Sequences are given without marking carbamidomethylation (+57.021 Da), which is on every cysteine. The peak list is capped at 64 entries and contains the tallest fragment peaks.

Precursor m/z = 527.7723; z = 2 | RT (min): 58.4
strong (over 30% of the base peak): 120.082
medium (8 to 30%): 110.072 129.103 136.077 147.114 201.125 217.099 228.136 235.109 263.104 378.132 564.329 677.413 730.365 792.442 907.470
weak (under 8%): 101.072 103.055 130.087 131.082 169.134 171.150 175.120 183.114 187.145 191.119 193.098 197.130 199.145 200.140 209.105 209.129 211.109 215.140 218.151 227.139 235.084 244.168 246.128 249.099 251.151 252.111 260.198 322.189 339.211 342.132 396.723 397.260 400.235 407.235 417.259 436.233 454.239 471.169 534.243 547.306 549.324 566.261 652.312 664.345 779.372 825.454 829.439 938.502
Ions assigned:
147.11 → y1+
417.26 → y3+
564.33 → y4+
677.41 → y5+
339.21 → y5++
792.44 → y6+
396.72 → y6++
907.47 → y7+
454.24 → y7++
263.10 → b2+
378.13 → b3+
129.10 → y1-H2O+
130.09 → y1-NH3+
400.24 → y3-NH3+
547.31 → y4-NH3+
235.11 → a2+
120.08 → immonium F
Sequence: FDDLFNRK 99%
Mods: none
Molecular formula: C48H71N13O14
Monoisotopic mass: 1053.5243 Da
Explained intensity: 49%
Cleavages seen: 6 of 7
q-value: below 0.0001
Neutral mass: 1053.530 Da
Residues the ladder does not order: N6-R7

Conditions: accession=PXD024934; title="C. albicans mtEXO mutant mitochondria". The sample was taken from Candida albicans. Sample details: material: isolated mitochondria; extract: FASP trypsin digest. Digest: trypsin. The instrument in this experiment was LTQ Orbitrap Elite; ions were fragmented by HCD.